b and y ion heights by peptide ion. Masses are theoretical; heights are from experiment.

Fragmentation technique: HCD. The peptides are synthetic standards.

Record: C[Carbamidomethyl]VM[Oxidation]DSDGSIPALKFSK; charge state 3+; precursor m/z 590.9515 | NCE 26
"147.113","2" "y1"
"260.106","11" "b2"
"381.213","3" "y3"
"395.745","88" "y7++"
"407.142","4" "b3"
"452.287","3" "y8++"
"509.308","4" "y4"
"522.169","3" "b4"
"524.313","3" "y10++"
"581.827","3" "y11++"
"609.201","4" "b5"
"622.392","5" "y5"
"625.343","4" "y12++"
"682.856","8" "y13++"
"693.429","7" "y6"
"724.228","4" "b6"
"756.374","34" "y14++"
"781.249","6" "b7"
"790.482","100" "y7"
"868.281","26" "b8"
"903.566","2" "y8"
"981.365","3" "b9"

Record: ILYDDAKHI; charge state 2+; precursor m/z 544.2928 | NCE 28
"132.102","3" "y1"
"227.175","55" "b2"
"269.161","19" "y2"
"390.239","3" "b3"
"397.256","3" "y3"
"431.209","41" "y7++"
"468.293","5" "y4"
"478.745","5" "b8++"
"487.751","45" "y8++"
"505.266","1" "b4"
"583.320","10" "y5"
"698.347","24" "y6"
"861.410","100" "y7"
"956.484","2" "b8"
"974.494","17" "y8"

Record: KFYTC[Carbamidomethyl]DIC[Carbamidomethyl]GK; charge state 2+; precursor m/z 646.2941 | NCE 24
"147.113","8" "y1"
"204.134","20" "y2"
"276.171","23" "b2"
"364.165","26" "y3"
"439.234","14" "b3"
"477.249","29" "y4"
"508.712","2" "y8++"
"540.282","4" "b4"
"573.241","4" "b9++"
"582.247","7" "y9++"
"592.276","26" "y5"
"700.312","2" "b5"
"752.307","20" "y6"
"815.339","25" "b6"
"853.354","43" "y7"
"928.423","15" "b7"
"1016.418","97" "y8"
"1088.454","14" "b8"
"1145.475","7" "b9"
"1163.486","100" "y9"

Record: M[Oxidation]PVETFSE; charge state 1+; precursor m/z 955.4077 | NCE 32
"235.092","14" "y2"
"245.095","78" "b2"
"344.164","100" "b3"
"382.161","15" "y3"
"473.206","60" "b4"
"483.209","9" "y4"
"574.254","37" "b5"

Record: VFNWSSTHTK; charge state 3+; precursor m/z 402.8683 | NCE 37
"147.113","20" "y1"
"247.144","24" "b2"
"248.160","49" "y2"
"287.153","2" "y5++"
"330.669","2" "y6++"
"361.187","4" "b3"
"385.219","54" "y3"
"423.709","2" "y7++"
"486.267","23" "y4"
"573.299","51" "y5"
"660.331","100" "y6"
"846.410","23" "y7"
"960.453","6" "y8"

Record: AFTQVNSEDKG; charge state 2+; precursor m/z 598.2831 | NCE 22
"204.134","10" "y2"
"219.113","39" "b2"
"319.161","10" "y3"
"320.160","19" "b3"
"448.219","13" "b4"
"489.230","98" "y9++"
"535.236","17" "y5"
"547.287","22" "b5"
"562.765","11" "y10++"
"649.279","61" "y6"
"661.330","7" "b6"
"748.362","48" "b7"
"876.406","40" "y8"
"877.405","16" "b8"
"977.453","100" "y9"
"992.432","11" "b9"

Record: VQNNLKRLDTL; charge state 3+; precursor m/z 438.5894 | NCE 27
"132.102","13" "y1"
"228.134","8" "b2"
"233.150","5" "y2"
"427.254","2" "b7++"
"486.795","3" "y8++"
"541.309","10" "b9++"
"543.817","64" "y9++"
"591.833","7" "b10++"
"607.846","100" "y10++"
"617.362","4" "y5"
"745.457","7" "y6"
"858.541","2" "y7"
"972.584","2" "y8"

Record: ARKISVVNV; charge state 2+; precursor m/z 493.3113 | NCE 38
"118.086","18" "y1"
"228.146","12" "b2"
"232.129","56" "y2"
"278.682","4" "b5++"
"328.216","17" "b6++"
"331.198","4" "y3"
"356.240","15" "b3"
"377.750","7" "b7++"
"434.772","5" "b8++"
"469.325","22" "b4"
"556.357","40" "b5"
"655.425","100" "b6"
"754.493","62" "b7"
"868.536","24" "b8"

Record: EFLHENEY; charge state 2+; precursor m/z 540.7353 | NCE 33
"182.081","100" "y1"
"277.118","5" "b2"
"527.261","14" "b4"
"656.304","12" "b5"
"691.268","4" "y5"
"770.347","15" "b6"
"804.352","5" "y6"
"899.389","13" "b7"

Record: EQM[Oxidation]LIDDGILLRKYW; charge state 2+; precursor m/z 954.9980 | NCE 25
"205.097","28" "y1"
"258.108","23" "b2"
"368.160","45" "y2"
"405.144","38" "b3"
"496.255","19" "y3"
"518.228","30" "b4"
"631.312","28" "b5"
"652.357","34" "y4"
"746.339","13" "b6"
"765.441","28" "y5"
"826.447","43" "y13++"
"878.525","38" "y6"
"890.477","21" "y14++"
"918.387","9" "b8"
"1031.471","9" "b9"
"1048.630","100" "y8"
"1163.657","49" "y9"
"1278.684","89" "y10"
"1391.768","38" "y11"
"1413.741","11" "b12"

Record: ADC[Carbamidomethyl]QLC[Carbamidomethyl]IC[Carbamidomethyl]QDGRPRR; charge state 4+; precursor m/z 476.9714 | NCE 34
"175.119","100" "y1"
"187.071","39" "b2"
"214.470","8" "y5+++"
"321.201","73" "y5++"
"347.102","18" "b3"
"348.842","10" "y8+++"
"378.715","14" "y6++"
"386.537","5" "y9+++"
"428.273","9" "y3"
"439.880","24" "y10+++"
"442.744","24" "y7++"
"475.161","9" "b4"
"477.575","43" "y11+++"
"522.759","96" "y8++"
"573.605","15" "y13+++"
"579.301","73" "y9++"
"588.245","8" "b5"
"611.947","11" "y14+++"
"641.395","7" "y5"
"659.317","93" "y10++"
"715.859","45" "y11++"
"779.888","12" "y12++"

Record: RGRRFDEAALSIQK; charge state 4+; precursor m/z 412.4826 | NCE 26
"147.113","24" "y1"
"263.481","100" "b6+++"
"275.171","10" "y2"
"306.495","24" "b7+++"
"330.174","19" "b8+++"
"353.853","38" "b9+++"
"388.255","10" "y3"
"391.548","24" "b10+++"
"394.717","14" "b6++"
"420.558","71" "b11+++"
"458.253","5" "b12+++"
"475.287","33" "y4"
"494.757","14" "b8++"
"500.939","10" "b13+++"
"530.276","57" "b9++"
"586.818","19" "b10++"
"588.372","10" "y5"
"630.334","29" "b11++"
"686.876","19" "b12++"
"859.488","10" "y8"

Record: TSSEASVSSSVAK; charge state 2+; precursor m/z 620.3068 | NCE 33
"147.113","9" "y1"
"189.087","73" "b2"
"218.150","22" "y2"
"276.119","7" "b3"
"317.218","10" "y3"
"404.250","13" "y4"
"405.162","10" "b4"
"476.199","5" "b5"
"491.282","20" "y5"
"563.231","1" "b6"
"578.314","79" "y6"
"677.383","39" "y7"
"764.415","100" "y8"
"835.452","85" "y9"
"964.495","26" "y10"
"1051.527","52" "y11"
"1138.559","5" "y12"

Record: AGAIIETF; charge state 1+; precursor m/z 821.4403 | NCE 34
"129.066","1" "b2"
"166.086","7" "y1"
"200.103","26" "b3"
"267.134","25" "y2"
"313.187","100" "b4"
"396.177","3" "y3"
"426.271","22" "b5"
"509.261","3" "y4"
"555.314","10" "b6"
"656.361","6" "b7"